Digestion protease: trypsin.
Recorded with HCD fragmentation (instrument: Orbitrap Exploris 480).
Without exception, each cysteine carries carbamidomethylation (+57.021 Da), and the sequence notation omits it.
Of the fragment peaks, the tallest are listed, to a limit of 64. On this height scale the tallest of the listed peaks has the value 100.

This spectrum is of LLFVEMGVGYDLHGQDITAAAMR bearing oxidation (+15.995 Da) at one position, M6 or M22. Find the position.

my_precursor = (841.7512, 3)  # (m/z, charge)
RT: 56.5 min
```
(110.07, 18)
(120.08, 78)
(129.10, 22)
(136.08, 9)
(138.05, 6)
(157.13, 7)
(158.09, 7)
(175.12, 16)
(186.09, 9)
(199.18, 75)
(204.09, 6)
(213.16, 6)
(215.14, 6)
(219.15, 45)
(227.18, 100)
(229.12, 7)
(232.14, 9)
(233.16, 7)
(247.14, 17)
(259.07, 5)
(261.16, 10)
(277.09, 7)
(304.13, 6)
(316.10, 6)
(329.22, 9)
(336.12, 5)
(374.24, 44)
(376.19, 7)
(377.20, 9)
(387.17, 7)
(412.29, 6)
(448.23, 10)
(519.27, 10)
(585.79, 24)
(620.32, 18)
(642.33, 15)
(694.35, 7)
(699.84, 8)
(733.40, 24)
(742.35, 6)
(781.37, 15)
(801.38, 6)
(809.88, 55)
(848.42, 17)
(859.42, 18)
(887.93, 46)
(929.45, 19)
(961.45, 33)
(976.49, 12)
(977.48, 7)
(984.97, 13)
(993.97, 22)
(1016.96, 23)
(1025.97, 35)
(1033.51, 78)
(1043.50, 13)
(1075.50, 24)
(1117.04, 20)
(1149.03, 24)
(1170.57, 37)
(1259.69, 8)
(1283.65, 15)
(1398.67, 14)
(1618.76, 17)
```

The peptide is LLFVEM(ox)GVGYDLHGQDITAAAMR; the site is M6. Looking at y15^2 at 809.88, y10 at 1033.51 and y11 at 1170.57, the match is with M6, not with M22.

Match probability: 0.99
Peak assignments:
110.07	imm. H
120.08	imm. F
136.08	imm. Y
158.09	y1-17
175.12	y1
186.09	internal GQ
199.18	a2
215.14	internal IT
219.15	internal FV-28
227.18	b2
229.12	internal VE
233.16	internal LF-28
247.14	internal FV
259.07	internal EM(ox)-18
261.16	internal LF
277.09	internal EM(ox)
304.13	internal M(ox)GV
336.12	internal GYD
374.24	b3
376.19	internal FVE
377.20	y3
448.23	y4
519.27	y5
585.79	y11^2
620.32	y6
642.33	y12^2
699.84	y13^2
733.40	y7
781.37	y14^2
801.38	y15-17^2
809.88	y15^2
848.42	y8
859.42	y16^2
887.93	y17^2
929.45	y18-64^2
961.45	y18^2
976.49	y9
993.97	y19-64^2
1016.96	y19-18^2
1025.97	y19^2
1033.51	y10
1043.50	y20-64^2
1075.50	y20^2
1117.04	y21-64^2
1149.03	y21^2
1170.57	y11
1283.65	y12
1398.67	y13
1618.76	y15